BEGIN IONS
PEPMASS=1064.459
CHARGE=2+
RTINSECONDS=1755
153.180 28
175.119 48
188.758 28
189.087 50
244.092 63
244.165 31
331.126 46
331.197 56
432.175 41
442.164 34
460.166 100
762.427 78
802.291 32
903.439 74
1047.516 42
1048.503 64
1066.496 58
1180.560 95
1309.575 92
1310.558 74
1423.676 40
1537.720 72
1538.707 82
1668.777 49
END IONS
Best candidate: DTNEMDLENYEDTLNSPK (confidence 99%)
Modified residues: none | Calculated mass: 2126.8950 Da | Matched intensity: 66%
Annotation:
m/z 189.087: a2
m/z 244.092: internal NE
m/z 244.165: y2
m/z 331.126: b3
m/z 331.197: y3
m/z 432.175: a4
m/z 442.164: b4-H2O
m/z 460.166: b4
m/z 802.291: b7-NH3
m/z 903.439: y8
m/z 1048.503: y9-H2O
m/z 1066.496: y9
m/z 1180.560: y10
m/z 1309.575: y11
m/z 1537.720: y13

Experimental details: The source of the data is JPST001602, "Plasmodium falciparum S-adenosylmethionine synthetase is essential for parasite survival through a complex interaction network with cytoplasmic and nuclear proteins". Recorded for this sample: organism: Plasmodium falciparum; strain: NF54; extract: streptavidin pull-down of biotinylated proteins; method: nanoLC-MS/MS Orbitrap Exploris 480 DDA positive mode. enzyme=trypsin. Dissociation method: HCD.